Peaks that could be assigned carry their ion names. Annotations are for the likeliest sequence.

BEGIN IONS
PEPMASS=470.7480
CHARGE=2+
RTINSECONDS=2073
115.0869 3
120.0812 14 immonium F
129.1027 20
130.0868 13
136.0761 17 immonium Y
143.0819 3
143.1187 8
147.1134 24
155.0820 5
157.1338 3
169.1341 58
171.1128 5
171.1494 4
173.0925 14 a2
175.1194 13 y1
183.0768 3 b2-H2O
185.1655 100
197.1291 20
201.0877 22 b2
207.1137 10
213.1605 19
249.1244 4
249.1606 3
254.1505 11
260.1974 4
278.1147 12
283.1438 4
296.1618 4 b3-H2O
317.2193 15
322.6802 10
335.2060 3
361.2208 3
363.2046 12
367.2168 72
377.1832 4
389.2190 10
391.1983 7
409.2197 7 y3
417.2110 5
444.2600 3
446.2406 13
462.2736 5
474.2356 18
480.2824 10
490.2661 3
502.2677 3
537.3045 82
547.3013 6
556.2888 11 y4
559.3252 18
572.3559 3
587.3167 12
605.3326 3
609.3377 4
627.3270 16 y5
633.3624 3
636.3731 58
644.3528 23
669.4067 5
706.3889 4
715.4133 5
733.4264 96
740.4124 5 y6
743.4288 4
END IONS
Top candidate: EALAFYAR (highly likely)
PTMs: none | Theoretical neutral mass: 939.4814 Da | Share of listed intensity explained: 13% | Backbone bonds with an ion: 5 of 7 | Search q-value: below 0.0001 | Observed mass: 939.481 Da | Order not fixed by the main ion series: E1-A2, Y6-A7

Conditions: Protease used: trypsin. Dissociation method: HCD.